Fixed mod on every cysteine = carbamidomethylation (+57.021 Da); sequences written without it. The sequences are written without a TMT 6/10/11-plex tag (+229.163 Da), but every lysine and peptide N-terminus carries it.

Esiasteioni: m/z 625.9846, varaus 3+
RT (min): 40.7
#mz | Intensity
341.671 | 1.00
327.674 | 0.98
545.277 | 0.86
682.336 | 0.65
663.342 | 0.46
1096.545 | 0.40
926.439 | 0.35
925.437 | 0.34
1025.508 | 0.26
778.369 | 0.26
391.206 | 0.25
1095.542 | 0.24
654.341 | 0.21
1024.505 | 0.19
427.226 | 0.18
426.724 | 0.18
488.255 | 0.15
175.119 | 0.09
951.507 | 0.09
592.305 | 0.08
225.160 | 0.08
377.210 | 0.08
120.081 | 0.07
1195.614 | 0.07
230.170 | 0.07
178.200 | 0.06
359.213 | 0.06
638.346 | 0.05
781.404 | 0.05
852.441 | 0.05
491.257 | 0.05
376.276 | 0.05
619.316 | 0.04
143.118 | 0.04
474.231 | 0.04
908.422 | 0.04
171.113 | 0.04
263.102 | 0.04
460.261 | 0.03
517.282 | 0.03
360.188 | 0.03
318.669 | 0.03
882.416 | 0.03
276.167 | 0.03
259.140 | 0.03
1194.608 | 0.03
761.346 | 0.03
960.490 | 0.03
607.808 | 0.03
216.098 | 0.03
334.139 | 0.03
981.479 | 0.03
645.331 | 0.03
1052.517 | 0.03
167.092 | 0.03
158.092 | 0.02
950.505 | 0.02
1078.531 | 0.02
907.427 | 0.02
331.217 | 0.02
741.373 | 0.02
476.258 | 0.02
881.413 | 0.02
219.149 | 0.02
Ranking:
1. EEGHVAVFDATNTTR (firm)
Modified residues: only the fixed ones
Mass error: -0.3 ppm
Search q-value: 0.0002
Source protein: 6-phosphofructo-2-kinase/fructose-2,6-bisphosphatase 1 (Pfkfb1, P70266)
Organism: Mus musculus
Residues whose order the peaks leave open: none
Identified fragments:
* 120.081 = imm F
* 143.118 = internal VA-CO
* 158.092 = y1-NH3
* 171.113 = internal VA
* 175.119 = y1
* 216.098 = internal TN
* 230.170 = cleaved tag
* 259.140 = y2-NH3
* 263.102 = internal FD
* 276.167 = y2
* 331.217 = a1
* 334.139 = internal FDA
* 341.671 = b4++
* 359.213 = b1
* 360.188 = y3-NH3
* 377.210 = y3
* 391.206 = b5++
* 426.724 = b6++
* 427.226 = b6++ M+1
* 460.261 = a2
* 474.231 = y4-NH3
* 476.258 = b7++
* 488.255 = b2
* 491.257 = y4
* 517.282 = a3
* 545.277 = b3
* 592.305 = y5
* 645.331 = y6-H2O
* 654.341 = a4
* 663.342 = y6
* 682.336 = b4
* 761.346 = y7-NH3
* 778.369 = y7
* 781.404 = b5
* 852.441 = b6
* 907.427 = y8-H2O
* 925.437 = y8
* 926.439 = y8 M+1
* 951.507 = b7
* 1024.505 = y9
* 1095.542 = y10
* 1194.608 = y11

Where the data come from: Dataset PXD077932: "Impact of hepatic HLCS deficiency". Sample organism: Mus musculus. Sample conditions: run type: fraction series; material: liver; genotype: Hlcs floxed; time: 24 h fasted; tmt mix: eGFP-injected control and iCre-injected Hlcs liver knockout; fraction: 12. The sample was digested using trypsin. Precursors were fragmented using HCD; instrument: Orbitrap Fusion Lumos.